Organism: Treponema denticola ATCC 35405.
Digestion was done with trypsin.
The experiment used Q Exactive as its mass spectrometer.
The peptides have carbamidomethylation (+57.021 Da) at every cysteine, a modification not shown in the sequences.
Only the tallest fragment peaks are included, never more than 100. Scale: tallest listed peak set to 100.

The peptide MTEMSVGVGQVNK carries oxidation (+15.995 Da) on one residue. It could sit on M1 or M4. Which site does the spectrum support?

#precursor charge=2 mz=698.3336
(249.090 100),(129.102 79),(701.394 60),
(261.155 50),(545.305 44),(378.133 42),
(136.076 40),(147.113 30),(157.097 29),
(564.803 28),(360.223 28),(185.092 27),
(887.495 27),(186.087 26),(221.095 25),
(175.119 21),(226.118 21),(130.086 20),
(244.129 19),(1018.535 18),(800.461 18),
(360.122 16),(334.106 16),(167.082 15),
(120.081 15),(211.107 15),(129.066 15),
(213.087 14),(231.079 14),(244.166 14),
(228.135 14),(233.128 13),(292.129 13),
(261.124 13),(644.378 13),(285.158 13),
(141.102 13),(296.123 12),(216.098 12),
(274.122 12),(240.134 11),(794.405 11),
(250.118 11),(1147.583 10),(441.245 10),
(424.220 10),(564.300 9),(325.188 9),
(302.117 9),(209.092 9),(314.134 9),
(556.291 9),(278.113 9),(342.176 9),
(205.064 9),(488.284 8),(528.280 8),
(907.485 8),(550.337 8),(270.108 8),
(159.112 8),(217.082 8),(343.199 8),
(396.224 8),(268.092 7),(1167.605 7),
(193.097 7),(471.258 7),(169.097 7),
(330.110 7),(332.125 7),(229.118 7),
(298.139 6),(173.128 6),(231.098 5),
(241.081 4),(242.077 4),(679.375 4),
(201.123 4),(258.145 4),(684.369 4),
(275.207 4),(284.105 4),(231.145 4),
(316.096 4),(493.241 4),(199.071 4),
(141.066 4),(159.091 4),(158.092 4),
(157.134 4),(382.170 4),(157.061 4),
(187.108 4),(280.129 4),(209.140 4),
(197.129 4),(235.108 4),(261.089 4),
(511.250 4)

The site is M1: M[+15.9949]TEMSVGVGQVNK. Ion(s) b2 at 249.090, b3 at 378.133 and y10 at 1018.535: match for M1, no match for M4.

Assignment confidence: 99%
Peak identities: 129.102 y1-H2O; 130.086 y1-NH3; 147.113 y1; 157.097 internal VG; 158.092 internal GQ-CO; 159.112 internal SV-CO; 169.097 internal SV-H2O; 185.092 b2-CH4SO; 186.087 internal GQ; 187.108 internal SV; 213.087 internal TE-H2O; 221.095 a2; 228.135 internal QV; 231.079 b2-H2O; 231.098 internal TE; 244.129 y2-NH3; 249.090 b2; 261.089 internal EM; 261.155 y2; 285.158 internal VGQ; 314.134 b3-CH4SO; 342.176 internal QVN; 343.199 y3-NH3; 360.122 b3-H2O; 360.223 y3; 378.133 b3; 471.258 y4-NH3; 488.284 y4; 528.280 y5-NH3; 545.305 y5; 644.378 y6; 684.369 y7-NH3; 701.394 y7; 800.461 y8; 887.495 y9; 1018.535 y10; 1147.583 y11